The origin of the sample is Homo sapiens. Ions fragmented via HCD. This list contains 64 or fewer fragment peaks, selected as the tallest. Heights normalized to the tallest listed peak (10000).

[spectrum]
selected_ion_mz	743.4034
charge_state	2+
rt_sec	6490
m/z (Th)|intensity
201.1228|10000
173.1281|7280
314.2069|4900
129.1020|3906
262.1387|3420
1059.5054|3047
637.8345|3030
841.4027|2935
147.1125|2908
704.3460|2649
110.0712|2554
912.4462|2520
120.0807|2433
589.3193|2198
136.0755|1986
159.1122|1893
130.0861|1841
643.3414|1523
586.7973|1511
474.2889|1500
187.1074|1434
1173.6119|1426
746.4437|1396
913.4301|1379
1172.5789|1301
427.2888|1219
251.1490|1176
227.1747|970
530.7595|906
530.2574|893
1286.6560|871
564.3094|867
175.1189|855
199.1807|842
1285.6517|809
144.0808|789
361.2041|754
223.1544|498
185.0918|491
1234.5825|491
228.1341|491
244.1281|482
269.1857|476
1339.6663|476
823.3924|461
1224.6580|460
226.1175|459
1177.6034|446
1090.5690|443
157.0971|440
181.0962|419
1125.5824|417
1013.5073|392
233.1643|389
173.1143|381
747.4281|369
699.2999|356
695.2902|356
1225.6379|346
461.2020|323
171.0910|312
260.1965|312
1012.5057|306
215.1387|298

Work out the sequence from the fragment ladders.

The precursor at m/z 743.4034, charge 2+, has a neutral mass of 1484.792 Da.

From the C-terminus, the y series, with water plus one proton (19.018) as its origin:
y1 147.1125: +128.0947 = K
y2 262.1387: +115.0262 = D
y3 361.2041: +99.0654 = V
y4 474.2889: +113.0848 = L/I
y5 589.3193: +115.0304 = D
y6 704.3460: +115.0267 = perhaps D
y7 841.4027: +137.0567 = H
y8 912.4462: +71.0435 = A
y9 1059.5054: +147.0592 = F
y10 1172.5789: +113.0735 = L/I
MH+ - last y ion: 313.22 = a gap (residues unknown)

b series read N-terminus first; origin at a proton (1.007):
b2 201.1228: +200.1155 = a gap (could be L/I + S, or T + V, in either order)
b3 314.2069: +113.0841 = L/I
b4 427.2888: +113.0819 = L/I
b(n) 1012.5057: +585.2169 = a gap (residues unknown)
b(n) 1125.5824: +113.0767 = L/I
b(n) 1224.6580: +99.0756 = V
b(n) 1339.6663: +115.0083 = D
From the final b ion to the whole peptide (MH+ minus water): 128.12 = K

What the steps support is [200.1155 Da]LLFAH[115.0267 Da]DLVDK; they leave the rest open. Mass does not tell L from I, so L stands for either.

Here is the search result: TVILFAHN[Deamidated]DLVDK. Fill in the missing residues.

Gap 200.1155 -> TV (200.116)
Gap 115.0267 -> N[Deamidated] (115.027)
Whole peptide: calculated 1484.787 Da, measured 1484.792.

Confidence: firm, 99%
Assigned peaks: 110.0712 (H immonium), 120.0807 (F immonium), 129.1020 (y1-18), 130.0861 (y1-17), 147.1125 (y1), 173.1281 (a2), 199.1807 (internal IL-28), 201.1228 (b2), 227.1747 (internal IL), 244.1281 (y2-18), 262.1387 (y2), 314.2069 (b3), 361.2041 (y3), 427.2888 (b4), 474.2889 (y4), 530.2574 (y9(2+)), 530.7595 (y9(2+)+i), 586.7973 (y10(2+)), 589.3193 (y5), 643.3414 (y11(2+)), 704.3460 (y6), 823.3924 (y7-18), 841.4027 (y7), 912.4462 (y8), 1012.5057 (b9), 1059.5054 (y9), 1125.5824 (b10), 1172.5789 (y10), 1224.6580 (b11), 1339.6663 (b12)